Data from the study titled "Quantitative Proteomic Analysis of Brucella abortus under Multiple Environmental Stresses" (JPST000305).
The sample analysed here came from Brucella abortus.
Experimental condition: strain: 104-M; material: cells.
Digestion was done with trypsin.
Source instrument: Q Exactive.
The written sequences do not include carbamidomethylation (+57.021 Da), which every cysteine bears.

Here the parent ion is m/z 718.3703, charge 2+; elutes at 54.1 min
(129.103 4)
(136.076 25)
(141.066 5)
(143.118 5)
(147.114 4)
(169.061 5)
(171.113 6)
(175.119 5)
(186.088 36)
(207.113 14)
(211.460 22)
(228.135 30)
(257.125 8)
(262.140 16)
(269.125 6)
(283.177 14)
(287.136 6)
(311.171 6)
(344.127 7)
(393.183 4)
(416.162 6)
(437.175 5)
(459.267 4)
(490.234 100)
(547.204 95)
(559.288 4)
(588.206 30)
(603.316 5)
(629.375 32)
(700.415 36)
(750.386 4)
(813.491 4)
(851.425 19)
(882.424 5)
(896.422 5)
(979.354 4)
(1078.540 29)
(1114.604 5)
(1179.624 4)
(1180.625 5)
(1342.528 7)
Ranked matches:
#1 ANAGGTITFIPMDK	99%
Bonds covered: 9 of 13 | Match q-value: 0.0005 | From protein: Pseudoazurin (BruAb2_0898, Q576Z9) | Protein positions: 48-61 | Neutral mass: 1434.726 Da | Order not fixed by the main ion series: A1-N2, G4-I7
Annotation:
129.103	y1-H2O
147.114	y1
169.061	b2-NH3
186.088	b2
257.125	b3
262.140	y2
287.136	int(AGGT)
344.127	int(PMD)
393.183	y3
490.234	y4
603.316	y5
750.386	y6
851.425	y7
1179.624	y11
1180.625	y11 isotope